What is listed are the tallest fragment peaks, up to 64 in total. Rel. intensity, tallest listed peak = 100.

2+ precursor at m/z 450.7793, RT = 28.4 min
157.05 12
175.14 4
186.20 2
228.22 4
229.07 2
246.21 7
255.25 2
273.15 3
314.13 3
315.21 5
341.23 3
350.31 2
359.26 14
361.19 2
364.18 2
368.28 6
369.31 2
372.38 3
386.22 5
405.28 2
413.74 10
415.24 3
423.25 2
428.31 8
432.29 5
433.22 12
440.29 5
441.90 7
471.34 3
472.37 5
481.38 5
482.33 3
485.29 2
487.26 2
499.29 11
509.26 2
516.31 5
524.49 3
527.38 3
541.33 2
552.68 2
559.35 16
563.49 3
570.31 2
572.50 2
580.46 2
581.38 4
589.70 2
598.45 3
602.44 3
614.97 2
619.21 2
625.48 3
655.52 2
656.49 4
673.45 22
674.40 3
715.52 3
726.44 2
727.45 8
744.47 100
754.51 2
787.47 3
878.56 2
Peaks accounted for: 246.21: y2; 359.26: y3; 472.37: y4; 559.35: y5; 673.45: y6; 744.47: y7; 157.05: b2; 754.51: b8; 341.23: y3-H2O; 656.49: y6-NH3; 727.45: y7-NH3; 413.74: y8-H2O 2+ or y8-NH3 2+; 674.40: y6 iso1
Possible sequences:
#1 GVANSILVK (confidence 0.99)
Mass error: +0.0 ppm
Cleavages seen: 7 of 8
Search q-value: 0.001
Precursor neutral mass: 899.544 Da

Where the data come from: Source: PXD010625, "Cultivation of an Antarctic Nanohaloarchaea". The sample: run type: fraction series; organism: Candidatus Nanohaloarchaeum antarcticus with Halorubrum lacusprofundi (enrichment co-culture); material: cells (whole cell protein extract); extract: SDS-PAGE gel slice, in-gel trypsin digest; fraction: gel slice below 52 kDa. Protease: trypsin. The data come from Orbitrap Fusion Lumos. MS2 resolution: low (0.5 m/z tolerance).